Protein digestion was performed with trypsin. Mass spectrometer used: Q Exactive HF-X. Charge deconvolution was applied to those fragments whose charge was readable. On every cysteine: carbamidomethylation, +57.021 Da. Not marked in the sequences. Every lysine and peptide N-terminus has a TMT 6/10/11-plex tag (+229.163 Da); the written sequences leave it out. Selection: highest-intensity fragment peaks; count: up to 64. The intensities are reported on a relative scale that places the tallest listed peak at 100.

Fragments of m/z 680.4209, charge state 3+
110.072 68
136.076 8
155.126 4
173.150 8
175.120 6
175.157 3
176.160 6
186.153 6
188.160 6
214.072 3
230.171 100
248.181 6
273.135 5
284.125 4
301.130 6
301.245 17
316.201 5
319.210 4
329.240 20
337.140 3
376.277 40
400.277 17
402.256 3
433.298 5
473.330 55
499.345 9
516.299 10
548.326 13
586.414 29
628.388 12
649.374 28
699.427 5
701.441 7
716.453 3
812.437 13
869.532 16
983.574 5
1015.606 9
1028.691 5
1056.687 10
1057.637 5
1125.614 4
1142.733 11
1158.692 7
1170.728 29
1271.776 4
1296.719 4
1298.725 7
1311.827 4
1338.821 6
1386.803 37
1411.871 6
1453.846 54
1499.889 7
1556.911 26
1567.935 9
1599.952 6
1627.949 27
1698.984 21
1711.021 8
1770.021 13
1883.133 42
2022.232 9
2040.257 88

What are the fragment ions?
376.277 [y1 +K], 473.330 [y2 +P], 586.414 [y3 +L], 701.441 [y4 +D], 869.532 [y6 +PA], 983.574 [y7 +N], 1411.871 [y9 +AK], 1711.021 [y12 +AVE], 329.240 [b1 +V], 400.277 [b2 +A], 499.345 [b3 +V], 628.388 [b4 +E], 699.427 [b5 +A], 1056.687 [b6 +K], 1170.728 [b7 +N], 1338.821 [b9 +PA], 1453.846 [b10 +D], 301.245 [a1], 1028.691 [a6], 1142.733 [a7], 284.125 [int PAD], 230.171 [cleaved tag]

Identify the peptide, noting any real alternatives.
VAVEAKNPADLPK, probability 99%

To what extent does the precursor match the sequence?
+0.7 ppm, based on a calculated m/z of 680.4204.

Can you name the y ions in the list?
y1, y2, y3, y4, y6, y7, y9 and y12.

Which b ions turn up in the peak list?
b1, b2, b3, b4, b5, b6, b7, b9 and b10.